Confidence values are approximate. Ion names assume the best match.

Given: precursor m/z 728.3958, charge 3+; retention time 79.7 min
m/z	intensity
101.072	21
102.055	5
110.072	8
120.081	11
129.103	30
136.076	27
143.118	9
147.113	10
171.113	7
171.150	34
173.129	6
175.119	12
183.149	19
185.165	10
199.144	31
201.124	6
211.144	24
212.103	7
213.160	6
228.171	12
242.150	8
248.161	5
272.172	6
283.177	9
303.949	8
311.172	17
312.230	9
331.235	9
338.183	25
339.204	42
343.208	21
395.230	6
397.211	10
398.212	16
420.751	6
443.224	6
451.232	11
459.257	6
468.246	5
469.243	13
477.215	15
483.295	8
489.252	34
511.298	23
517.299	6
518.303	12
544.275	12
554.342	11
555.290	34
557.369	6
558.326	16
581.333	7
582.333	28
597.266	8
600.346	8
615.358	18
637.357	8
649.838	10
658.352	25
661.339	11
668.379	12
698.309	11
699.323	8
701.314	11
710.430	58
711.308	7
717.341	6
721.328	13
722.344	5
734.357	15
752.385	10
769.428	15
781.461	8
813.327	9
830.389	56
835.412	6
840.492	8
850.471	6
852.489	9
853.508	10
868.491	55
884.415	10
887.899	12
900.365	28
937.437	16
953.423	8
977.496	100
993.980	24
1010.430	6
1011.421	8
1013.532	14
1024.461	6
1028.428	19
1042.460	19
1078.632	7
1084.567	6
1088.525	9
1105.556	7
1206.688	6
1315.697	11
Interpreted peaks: 101.072 Q immonium, 102.055 E immonium, 120.081 F immonium, 129.103 y1-H2O, 147.113 y1, 211.144 b2-NH3, 212.103 internal PGG, 228.171 b2, 248.161 y2, 311.172 internal PGGV, 339.204 internal PLQ, 395.230 y3, 489.252 y8++, 544.275 y9-H2O++, 558.326 b6, 637.357 y5, 649.838 y11-NH3++, 658.352 y11++, 752.385 y6, 769.428 b9, 840.492 a10, 868.491 b10, 977.496 y8, 1078.632 b12, 1088.525 y9-NH3, 1105.556 y9, 1206.688 b13, 1315.697 y11
Best match: VKTSAAPGGVPLQPQDLEFTK
Chance of being right: 0.99
Modified residues: none; Chemical formula: C98H159N25O31; Monoisotopic mass: 2182.1634 Da; Error: +1.0 ppm; Matched intensity: 35%; Bond coverage: 11 of 20; Source protein: Cytochrome b-c1 complex subunit 2, mitochondrial (Uqcrc2, Q9DB77); Residues: 22-42; Species: Mus musculus; Order not shown by the fragments: V1-K2, T3-A6, P7-G9, P11-L12, P14-Q15, L17-E18

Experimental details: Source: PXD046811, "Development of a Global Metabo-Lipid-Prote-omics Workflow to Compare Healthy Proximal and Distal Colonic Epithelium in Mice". The biological source of the sample is Mus musculus. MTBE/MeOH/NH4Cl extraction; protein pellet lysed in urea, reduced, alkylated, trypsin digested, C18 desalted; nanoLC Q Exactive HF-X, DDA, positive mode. Sample conditions: genotype: wild type; health: healthy. Digestion enzyme: trypsin. Tandem mass spectra were obtained on Q Exactive HF-X by means of HCD fragmentation.